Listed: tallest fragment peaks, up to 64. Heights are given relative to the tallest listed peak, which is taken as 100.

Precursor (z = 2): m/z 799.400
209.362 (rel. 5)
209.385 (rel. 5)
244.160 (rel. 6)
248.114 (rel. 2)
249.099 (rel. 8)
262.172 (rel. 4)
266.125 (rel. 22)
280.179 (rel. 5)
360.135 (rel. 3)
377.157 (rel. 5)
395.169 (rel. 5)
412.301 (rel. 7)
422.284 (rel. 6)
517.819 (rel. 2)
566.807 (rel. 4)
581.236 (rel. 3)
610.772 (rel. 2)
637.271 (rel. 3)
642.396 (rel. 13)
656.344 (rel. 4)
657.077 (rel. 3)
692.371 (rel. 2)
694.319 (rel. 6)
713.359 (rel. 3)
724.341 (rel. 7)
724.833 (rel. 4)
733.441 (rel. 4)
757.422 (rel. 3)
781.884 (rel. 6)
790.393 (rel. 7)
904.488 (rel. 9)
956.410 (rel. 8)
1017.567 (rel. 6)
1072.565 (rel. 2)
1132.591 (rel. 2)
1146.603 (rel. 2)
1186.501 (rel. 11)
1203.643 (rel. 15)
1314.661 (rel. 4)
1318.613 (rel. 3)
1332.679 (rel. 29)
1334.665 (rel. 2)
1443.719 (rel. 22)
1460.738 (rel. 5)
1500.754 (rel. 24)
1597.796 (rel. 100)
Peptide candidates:
1) HQEGEIFDTEK[Label:2H(4)]EK[Label:2H(4)] (99%)
PTMs: a SILAC label on K11 and a SILAC label on K13
Theoretical neutral mass: 1596.7871 Da
Bond coverage: 11 of 12
From protein: Large ribosomal subunit protein eL6 (RPL6, Q02878)
Stretches of unproven order: T9-E10
Peaks accounted for: precursor 1597.796 | y11 1332.679 | y12-NH3 1443.719 | b2 266.125 | y10 1203.643 | y5 642.396 | b10 1186.501 | y7 904.488 | b2-NH3 249.099 | b8 956.410 | b12++ 724.341 | y3 412.301 | precursor-H2O++ 790.393 | b6 694.319 | y8 1017.567 | b3-H2O 377.157 | y12 1460.738 | y2 280.179 | b3 395.169 | y2-H2O 262.172 | y11-H2O 1314.661 | b5 581.236 | y6 757.422 | b11 1318.613 | y9 1146.603 | b2-H2O 248.114

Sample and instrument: The origin of the sample is Homo sapiens. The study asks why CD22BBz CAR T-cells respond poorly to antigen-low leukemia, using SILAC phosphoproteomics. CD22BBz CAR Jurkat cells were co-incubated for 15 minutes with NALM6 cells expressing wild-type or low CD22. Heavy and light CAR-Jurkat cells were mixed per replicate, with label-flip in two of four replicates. enzyme=trypsin. Tandem mass spectra were obtained on Q Exactive HF-X. Charge deconvolution was applied to those fragments whose charge was readable.